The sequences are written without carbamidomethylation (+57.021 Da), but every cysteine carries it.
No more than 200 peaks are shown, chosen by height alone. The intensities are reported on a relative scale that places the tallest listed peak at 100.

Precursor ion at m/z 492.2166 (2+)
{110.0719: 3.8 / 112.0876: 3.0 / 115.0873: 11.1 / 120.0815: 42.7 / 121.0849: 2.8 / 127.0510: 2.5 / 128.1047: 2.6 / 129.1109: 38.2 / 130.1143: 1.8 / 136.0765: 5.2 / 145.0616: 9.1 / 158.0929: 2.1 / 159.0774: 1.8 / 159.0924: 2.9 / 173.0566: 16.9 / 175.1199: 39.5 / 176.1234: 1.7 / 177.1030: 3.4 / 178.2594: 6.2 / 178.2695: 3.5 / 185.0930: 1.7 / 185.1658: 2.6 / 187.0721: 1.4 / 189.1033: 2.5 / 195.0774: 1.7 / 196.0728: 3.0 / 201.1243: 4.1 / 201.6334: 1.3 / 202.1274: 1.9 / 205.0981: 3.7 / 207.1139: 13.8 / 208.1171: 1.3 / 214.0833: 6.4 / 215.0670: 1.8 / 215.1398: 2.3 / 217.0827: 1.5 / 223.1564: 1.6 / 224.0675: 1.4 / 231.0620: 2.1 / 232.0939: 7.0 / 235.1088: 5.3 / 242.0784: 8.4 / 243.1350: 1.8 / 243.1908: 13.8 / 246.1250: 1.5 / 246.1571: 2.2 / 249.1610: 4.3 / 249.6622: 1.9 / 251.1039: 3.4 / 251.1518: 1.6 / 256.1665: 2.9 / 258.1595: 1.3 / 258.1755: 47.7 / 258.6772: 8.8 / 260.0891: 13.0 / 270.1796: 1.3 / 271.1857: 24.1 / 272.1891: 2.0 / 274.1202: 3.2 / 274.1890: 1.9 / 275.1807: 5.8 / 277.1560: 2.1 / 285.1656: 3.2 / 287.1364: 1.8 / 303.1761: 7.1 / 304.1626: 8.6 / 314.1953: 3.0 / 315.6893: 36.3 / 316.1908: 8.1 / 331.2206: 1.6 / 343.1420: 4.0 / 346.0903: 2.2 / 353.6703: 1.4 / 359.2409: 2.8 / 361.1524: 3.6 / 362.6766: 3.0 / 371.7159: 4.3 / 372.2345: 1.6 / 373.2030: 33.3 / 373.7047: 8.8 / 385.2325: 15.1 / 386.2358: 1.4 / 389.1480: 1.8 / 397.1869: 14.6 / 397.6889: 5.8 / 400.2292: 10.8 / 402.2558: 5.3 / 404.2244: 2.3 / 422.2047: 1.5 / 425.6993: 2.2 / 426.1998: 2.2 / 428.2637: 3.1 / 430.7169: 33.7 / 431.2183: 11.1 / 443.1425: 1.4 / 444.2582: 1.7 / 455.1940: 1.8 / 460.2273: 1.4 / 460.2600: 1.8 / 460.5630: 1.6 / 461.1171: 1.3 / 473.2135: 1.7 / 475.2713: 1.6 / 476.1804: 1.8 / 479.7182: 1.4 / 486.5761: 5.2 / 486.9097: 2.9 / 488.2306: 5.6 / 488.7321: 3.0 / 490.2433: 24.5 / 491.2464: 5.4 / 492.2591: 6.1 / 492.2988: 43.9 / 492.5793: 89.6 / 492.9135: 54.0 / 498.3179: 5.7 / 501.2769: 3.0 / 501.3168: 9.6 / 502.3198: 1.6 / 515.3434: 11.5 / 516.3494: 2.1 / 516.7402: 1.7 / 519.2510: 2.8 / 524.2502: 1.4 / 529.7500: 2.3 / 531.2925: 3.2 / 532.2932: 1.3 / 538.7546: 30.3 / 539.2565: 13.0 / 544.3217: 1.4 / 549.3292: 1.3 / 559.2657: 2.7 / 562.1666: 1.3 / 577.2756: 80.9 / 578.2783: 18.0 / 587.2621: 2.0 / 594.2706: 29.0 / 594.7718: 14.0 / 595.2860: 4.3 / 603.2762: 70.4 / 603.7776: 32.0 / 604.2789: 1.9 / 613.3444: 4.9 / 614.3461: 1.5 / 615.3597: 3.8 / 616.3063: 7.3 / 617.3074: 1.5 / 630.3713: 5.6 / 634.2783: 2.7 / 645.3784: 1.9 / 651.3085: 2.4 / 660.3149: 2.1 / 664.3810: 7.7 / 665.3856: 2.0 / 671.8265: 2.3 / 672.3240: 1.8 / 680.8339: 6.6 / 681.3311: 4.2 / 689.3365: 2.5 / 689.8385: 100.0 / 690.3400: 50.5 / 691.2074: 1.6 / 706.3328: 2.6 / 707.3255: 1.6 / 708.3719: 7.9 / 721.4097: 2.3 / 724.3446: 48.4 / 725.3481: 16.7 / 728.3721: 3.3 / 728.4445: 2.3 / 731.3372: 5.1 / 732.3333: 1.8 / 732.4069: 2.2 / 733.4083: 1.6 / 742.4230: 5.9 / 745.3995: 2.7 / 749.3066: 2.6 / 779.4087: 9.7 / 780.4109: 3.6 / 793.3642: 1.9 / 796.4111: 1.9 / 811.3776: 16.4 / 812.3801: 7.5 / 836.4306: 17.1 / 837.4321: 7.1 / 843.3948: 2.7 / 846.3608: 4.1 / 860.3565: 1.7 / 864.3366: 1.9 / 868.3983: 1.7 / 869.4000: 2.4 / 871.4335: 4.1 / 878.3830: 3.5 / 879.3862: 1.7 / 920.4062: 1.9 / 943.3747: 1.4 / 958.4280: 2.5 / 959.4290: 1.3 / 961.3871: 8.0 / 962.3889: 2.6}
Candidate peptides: {"DGSFSWER": "secure, 99%"}
PTMs: none
Explained intensity: 25%
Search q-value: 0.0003
Taxon: Rhizobium etli
Order taken from the database: none
What each peak is: 112.0876: imm(R-NH3) | 120.0815: imm(F) | 121.0849: imm(F) 13C | 145.0616: a2 | 158.0929: y1-NH3 | 159.0924: imm(W) | 173.0566: b2 | 175.1199: y1 | 176.1234: y1 13C | 232.0939: a3 | 242.0784: b3-H2O | 260.0891: b3 | 287.1364: y2-NH3 | 304.1626: y2 | 353.6703: y5-H2O^2 | 362.6766: y5^2 | 389.1480: b4-H2O | 397.1869: y6-H2O^2 | 397.6889: y6-H2O^2 13C | 425.6993: y7-H2O^2 | 426.1998: y7-H2O^2 13C | 473.2135: y3-NH3 | 476.1804: b5-H2O | 490.2433: y3 | 491.2464: y3 13C | 559.2657: y4-H2O | 577.2756: y4 | 578.2783: y4 13C | 706.3328: y5-H2O | 707.3255: y5-NH3 | 724.3446: y5 | 725.3481: y5 13C | 793.3642: y6-H2O | 811.3776: y6 | 812.3801: y6 13C | 868.3983: y7

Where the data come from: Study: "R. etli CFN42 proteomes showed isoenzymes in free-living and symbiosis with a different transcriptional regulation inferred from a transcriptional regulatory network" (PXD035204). The sample was obtained from Rhizobium etli CFN 42. Experimental condition: strain: CFN42; material: bacteroids from root nodules; setting: symbiosis with Phaseolus vulgaris; time: 18 days post-inoculation. Digestion was done with trypsin. Fragmentation: HCD; instrument: LTQ.